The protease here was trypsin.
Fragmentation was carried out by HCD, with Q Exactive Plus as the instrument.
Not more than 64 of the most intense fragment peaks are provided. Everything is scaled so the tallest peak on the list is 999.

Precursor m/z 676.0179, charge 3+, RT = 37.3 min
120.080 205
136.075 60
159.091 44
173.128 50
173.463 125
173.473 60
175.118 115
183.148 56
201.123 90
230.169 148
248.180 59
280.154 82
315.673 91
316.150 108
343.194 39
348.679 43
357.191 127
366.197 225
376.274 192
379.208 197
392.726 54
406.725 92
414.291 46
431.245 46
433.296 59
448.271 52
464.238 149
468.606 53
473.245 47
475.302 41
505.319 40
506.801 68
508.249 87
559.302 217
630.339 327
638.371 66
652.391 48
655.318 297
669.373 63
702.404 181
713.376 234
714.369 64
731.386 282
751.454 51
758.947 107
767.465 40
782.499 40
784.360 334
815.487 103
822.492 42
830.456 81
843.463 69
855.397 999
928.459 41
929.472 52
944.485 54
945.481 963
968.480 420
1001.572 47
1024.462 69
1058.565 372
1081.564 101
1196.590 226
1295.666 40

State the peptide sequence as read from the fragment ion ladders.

The precursor m/z of 676.0179 at charge 3+ translates to a neutral mass of 2025.032 Da.

With water plus a proton (19.018) as the starting point, the y ladder from the C-terminus reads:
y1 175.118: +156.100 = R
y3 379.208: +204.090 = possibly F + G
y4 508.249: +129.041 = E
y5 655.318: +147.069 = F
y6 784.360: +129.042 = E
y7 855.397: +71.037 = A
y8 968.480: +113.083 = L/I
y9 1081.564: +113.084 = L/I
y10 1196.590: +115.026 = D
y11 1295.666: +99.076 = V
Subtracting the last y ion from MH+: 730.37 = unidentified residues

b ladder, read from the N-terminal end, beginning with a proton (1.007):
b2 431.245: +430.238 = possibly N + S, after taking off the terminal +229.16
b3 559.302: +128.057 = Q
b4 630.339: +71.037 = A
b5 731.386: +101.047 = T
b6 830.456: +99.070 = V
b7 945.481: +115.025 = D
b8 1058.565: +113.084 = L/I

Putting the steps together: {430.238}QATVDLLAEFE{204.090}R. This is not a full sequence. Read L as L or I.

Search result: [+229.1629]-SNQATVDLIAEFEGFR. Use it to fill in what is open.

Gap 430.238 -> [+229.1629]-SN (430.238)
Gap 204.090 -> GF (204.090)
Its calculated mass is 2025.037 Da, and the precursor gives 2025.032.

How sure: 0.99
Explained peaks: 175.118 y1; 379.208 y3; 508.249 y4; 655.318 y5; 784.360 y6; 855.397 y7; 968.480 y8; 1081.564 y9; 1196.590 y10; 1295.666 y11; 431.245 b2; 559.302 b3; 630.339 b4; 731.386 b5; 830.456 b6; 945.481 b7; 1058.565 b8; 713.376 b5-H2O; 928.459 b7-NH3; 173.128 int(TV-CO); 201.123 int(TV); 316.150 int(TVD); 120.080 imm F; 230.169 tag ion